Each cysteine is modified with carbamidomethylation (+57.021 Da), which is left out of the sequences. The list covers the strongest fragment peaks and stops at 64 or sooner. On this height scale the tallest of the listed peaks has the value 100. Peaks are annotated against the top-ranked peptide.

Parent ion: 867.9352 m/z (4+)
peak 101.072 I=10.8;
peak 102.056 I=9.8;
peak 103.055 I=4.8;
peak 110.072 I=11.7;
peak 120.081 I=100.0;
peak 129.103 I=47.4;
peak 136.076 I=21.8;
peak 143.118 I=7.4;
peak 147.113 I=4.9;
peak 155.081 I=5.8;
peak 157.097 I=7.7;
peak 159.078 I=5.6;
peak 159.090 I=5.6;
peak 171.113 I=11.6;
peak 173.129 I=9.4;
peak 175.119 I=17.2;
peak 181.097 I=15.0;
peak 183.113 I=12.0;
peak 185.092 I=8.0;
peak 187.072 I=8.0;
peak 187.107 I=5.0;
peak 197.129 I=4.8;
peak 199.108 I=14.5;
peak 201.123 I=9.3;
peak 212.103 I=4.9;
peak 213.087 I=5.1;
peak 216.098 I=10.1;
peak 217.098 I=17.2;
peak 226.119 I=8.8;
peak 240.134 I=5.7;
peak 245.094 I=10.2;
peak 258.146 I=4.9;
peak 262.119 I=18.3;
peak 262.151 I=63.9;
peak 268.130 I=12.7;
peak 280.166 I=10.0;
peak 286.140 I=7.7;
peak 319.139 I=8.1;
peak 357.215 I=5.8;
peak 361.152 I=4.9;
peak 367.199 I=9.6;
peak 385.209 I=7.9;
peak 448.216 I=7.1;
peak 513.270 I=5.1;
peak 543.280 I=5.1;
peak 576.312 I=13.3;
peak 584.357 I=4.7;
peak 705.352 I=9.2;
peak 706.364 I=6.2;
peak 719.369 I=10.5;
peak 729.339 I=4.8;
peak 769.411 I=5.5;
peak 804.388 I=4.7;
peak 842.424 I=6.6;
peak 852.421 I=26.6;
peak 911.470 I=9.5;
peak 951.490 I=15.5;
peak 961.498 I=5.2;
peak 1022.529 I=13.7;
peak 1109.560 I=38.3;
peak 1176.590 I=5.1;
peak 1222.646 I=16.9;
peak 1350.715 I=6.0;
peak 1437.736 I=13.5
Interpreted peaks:
175.12,y1
262.15,y2
448.22,y4
576.31,y5
705.35,y6
852.42,y7
951.49,y8
1022.53,y9
1109.56,y10
1222.65,y11
1350.72,y12
1437.74,y13
719.37,y13(2+)
911.47,y17(2+)
262.12,b2
319.14,b3
1176.59,b11
216.10,y4-17(2+)
245.09,b2-17
143.12,internal AV-28
157.10,internal SP-28
159.08,internal SA
171.11,internal AV
173.13,internal TV-28
181.10,internal PT-18
183.11,internal TV-18
185.09,internal SP
187.07,internal DA
187.11,internal VS
199.11,internal PT
201.12,internal TV
240.13,internal EK-18
258.15,internal EK
286.14,internal DAV
357.22,internal LDK
385.21,internal VSPT
513.27,internal PTVSQ
101.07,imm Q
102.06,imm E
120.08,imm F
Proposed peptide: FNGSTEALDKLDADAVSPTVSQLSAVFEKADSR
Estimated probability: 99%
Runners-up: none
Formula: C149H238N40O55
Theoretical neutral mass: 3467.7056 Da
Precursor mass error: +1.7 ppm
Matched intensity: 72%
Backbone bonds with an ion: 16 of 32
Protein match: Neurabin-2 (PPP1R9B, Q96SB3)
Protein positions: 189-221
Organism: Homo sapiens
Order taken from the database: F1-N2, S4-L11, D12-V16, S17-V20, A30-D31

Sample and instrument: Organism of origin: Homo sapiens. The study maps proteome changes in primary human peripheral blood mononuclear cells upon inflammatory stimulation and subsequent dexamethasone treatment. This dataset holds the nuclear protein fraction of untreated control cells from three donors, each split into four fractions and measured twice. Sample details: material: peripheral blood mononuclear cells; treatment: untreated control; extract: nuclear proteins; method: Q Exactive LC-MS/MS. Digest: trypsin. Precursor fragmentation: HCD.